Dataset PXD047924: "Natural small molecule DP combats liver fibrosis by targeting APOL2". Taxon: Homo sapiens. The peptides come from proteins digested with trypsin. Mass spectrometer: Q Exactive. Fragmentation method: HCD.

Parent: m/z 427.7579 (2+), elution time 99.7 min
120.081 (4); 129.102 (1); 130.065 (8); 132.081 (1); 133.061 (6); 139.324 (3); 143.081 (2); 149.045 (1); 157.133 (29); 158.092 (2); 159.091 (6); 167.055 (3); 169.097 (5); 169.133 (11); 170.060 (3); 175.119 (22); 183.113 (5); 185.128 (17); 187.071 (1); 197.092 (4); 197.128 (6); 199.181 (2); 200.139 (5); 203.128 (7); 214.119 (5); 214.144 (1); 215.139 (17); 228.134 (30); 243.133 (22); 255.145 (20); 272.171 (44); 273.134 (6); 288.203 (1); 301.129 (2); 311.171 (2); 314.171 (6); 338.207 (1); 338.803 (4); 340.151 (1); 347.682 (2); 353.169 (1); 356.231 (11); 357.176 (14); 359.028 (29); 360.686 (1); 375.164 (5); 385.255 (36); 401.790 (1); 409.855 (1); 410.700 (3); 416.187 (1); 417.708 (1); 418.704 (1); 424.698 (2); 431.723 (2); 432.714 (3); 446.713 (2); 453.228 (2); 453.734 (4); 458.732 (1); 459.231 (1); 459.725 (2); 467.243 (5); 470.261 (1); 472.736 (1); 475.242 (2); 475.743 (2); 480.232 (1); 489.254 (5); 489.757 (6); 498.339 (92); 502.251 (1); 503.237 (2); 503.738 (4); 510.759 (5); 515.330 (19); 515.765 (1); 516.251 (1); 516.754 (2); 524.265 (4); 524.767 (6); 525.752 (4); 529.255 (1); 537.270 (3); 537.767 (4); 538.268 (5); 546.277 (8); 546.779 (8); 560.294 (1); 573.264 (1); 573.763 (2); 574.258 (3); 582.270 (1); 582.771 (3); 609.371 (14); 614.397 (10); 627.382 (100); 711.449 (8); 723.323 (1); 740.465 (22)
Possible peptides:
  (carb)-ALEIIPR	fairly confident, 85%
  something else	doubtful, 15%
PTMs: carbamylation on the N-terminus; Elemental formula: C38H67N11O11; Monoisotopic mass: 853.5022 Da; Error: -1.1 ppm; Share of listed intensity explained: 55%; Observed mass: 853.501 Da; Order not fixed by the main ion series: none
Matched peaks:
| m/z | ion |
|---|---|
| 627.382 | y5+ |
| 498.339 | y4+ |
| 272.171 | y2+ |
| 385.255 | y3+ |
| 228.134 | b2+ |
| 740.465 | y6+ |
| 175.119 | y1+ |
| 243.133 | int(LE) |
| 255.145 | y2-NH3+ |
| 215.139 | int(LE-CO) |
| 609.371 | y5-H2O+ |
| 357.176 | b3+ |
| 200.139 | a2+ |
| 158.092 | y1-NH3+ |
| 470.261 | b4+ |